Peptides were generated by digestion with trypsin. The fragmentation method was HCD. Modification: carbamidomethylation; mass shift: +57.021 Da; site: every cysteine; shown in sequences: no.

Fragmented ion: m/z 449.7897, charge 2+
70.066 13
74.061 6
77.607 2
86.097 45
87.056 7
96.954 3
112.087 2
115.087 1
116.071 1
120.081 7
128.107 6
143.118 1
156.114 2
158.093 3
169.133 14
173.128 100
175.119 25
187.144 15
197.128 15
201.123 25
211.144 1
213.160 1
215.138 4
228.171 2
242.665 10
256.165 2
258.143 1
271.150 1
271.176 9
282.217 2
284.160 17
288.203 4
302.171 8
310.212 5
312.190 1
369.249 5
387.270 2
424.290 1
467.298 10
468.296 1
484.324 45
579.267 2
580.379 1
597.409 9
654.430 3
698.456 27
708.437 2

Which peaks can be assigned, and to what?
{"a_2": 173.128, "y_4": 484.324, "imm(L/I)": 86.097, "y_6": 698.456, "b_2": 201.123, "y_1": 175.119, "b_3-H2O": 284.160, "internal LT-CO": 187.144, "internal PV": 197.128, "internal PV-CO": 169.133, "imm(P)": 70.066, "y_4-NH3": 467.298, "y_4²⁺": 242.665, "y_5": 597.409, "y_2-NH3": 271.176, "b_3": 302.171, "imm(T)": 74.061, "internal LPV": 310.212, "y_2": 288.203, "internal LT": 215.138, "y_1-NH3": 158.093, "imm(R-NH3)": 112.087, "y_3": 387.270, "internal TLP": 312.190, "y_5-NH3": 580.379, "internal LP": 211.144, "internal VL": 213.160}

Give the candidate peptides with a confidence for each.
SLTLPVLR - confident, 99%